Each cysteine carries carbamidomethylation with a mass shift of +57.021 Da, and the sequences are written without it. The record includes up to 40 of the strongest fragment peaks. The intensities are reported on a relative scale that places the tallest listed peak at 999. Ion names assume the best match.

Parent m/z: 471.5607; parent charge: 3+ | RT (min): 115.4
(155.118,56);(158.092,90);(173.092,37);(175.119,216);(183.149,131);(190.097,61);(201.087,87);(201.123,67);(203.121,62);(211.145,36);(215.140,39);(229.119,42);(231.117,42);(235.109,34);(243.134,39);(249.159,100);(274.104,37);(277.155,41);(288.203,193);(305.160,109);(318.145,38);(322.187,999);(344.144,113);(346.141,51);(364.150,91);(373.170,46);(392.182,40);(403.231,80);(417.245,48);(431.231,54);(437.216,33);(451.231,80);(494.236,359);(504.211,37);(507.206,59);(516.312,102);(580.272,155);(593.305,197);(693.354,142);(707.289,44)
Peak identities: 175.119 y1 +R, 322.187 y2 +F, 437.216 y3 +D, 494.236 y4 +G, 593.305 y5 +V, 201.087 b2 +EA, 364.150 b3 +Y, 707.289 b6 +IDD, 158.092 y1-NH3, 305.160 y2-NH3, 346.141 b3-H2O, 173.092 a2, 201.123 int. ID-CO, 229.119 int. ID, 235.109 int. AY, 249.159 int. YI-CO, 277.155 int. YI, 344.144 int. IDD, 392.182 int. YID, 507.206 int. YIDD
First choice: EAYIDDLVGDFR
Conf.: very strong
Other possibilities: n/a
Elemental formula: C63H93N15O22 | Error: -1.2 ppm | Intensity explained: 65% | Species: Ruegeria pomeroyi | Residues whose order the peaks leave open: E1-A2, I4-D6

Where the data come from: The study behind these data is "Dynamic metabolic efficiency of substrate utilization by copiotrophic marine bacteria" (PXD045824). Species in the dataset: Alteromonas macleodii and Ruegeria pomeroyi DSS-3. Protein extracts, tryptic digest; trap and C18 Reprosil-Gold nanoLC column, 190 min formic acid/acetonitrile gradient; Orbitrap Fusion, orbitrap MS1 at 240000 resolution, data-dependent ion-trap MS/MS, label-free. The sample: strain: DSS-3; material: cells; medium: glucose + acetate. Digestion was done with trypsin. Measurements were performed with Orbitrap Fusion as the instrument.